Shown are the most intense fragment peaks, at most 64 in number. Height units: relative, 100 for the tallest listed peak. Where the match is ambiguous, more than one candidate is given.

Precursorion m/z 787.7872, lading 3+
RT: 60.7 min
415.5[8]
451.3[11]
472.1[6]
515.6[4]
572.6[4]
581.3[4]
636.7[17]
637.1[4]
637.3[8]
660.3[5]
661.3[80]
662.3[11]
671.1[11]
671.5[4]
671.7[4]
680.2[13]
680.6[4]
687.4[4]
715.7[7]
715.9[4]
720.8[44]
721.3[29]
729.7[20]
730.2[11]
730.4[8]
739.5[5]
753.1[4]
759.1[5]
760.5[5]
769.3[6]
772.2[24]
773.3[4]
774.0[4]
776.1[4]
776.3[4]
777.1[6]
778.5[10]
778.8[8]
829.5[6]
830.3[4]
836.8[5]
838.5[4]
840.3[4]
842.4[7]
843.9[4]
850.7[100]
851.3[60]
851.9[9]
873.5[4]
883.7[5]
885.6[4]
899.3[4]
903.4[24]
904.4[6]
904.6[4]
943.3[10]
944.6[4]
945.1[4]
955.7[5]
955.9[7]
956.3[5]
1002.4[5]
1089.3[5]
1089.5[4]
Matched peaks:
- 451.3: y1 +K[TMTpro]
- 661.3: y3 +PI
- 903.4: y5 +LE
- 1089.5: y7 +SV
- 943.3: b6
- 636.7: b10 2+
- 680.2: b11 2+ +S
- 729.7: b12 2+ +V
- 850.7: b14 2+ +LE
- 720.8: b12-H2O 2+
- 662.3: y3 isotope
- 904.4: y5 isotope
Candidate: [TMTpro]-MSGLHISGGQSVLEPIK[TMTpro] 0.99
Error: +0.6 ppm; Explained intensity: 47%; Source protein: Zinc finger protein 638 (ZNF638, Q14966); Residues: 293-309; Order not fixed by the main ion series: M1-I6, S7-Q10, L13-E14, P15-I16

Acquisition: Organism of origin: Homo sapiens. Dual cross-linking (DSG, formaldehyde), feeder depletion, nuclear chromatin sonication, anti-PCGF3+5 immunoprecipitation, on-bead trypsin digestion, TMT 16-plex labelling (qPLEX-RIME), Orbitrap Fusion Lumos LC-MS/MS; processed in Proteome Discoverer. The sample: material: pluripotent stem cell chromatin; extract: anti-PCGF3+5 chromatin immunoprecipitation (RIME). Digestion enzyme: trypsin. For these measurements the instrument was Orbitrap Fusion Lumos and fragmentation was done by CID. Fragment masses are of low resolution, good to about 0.5 m/z.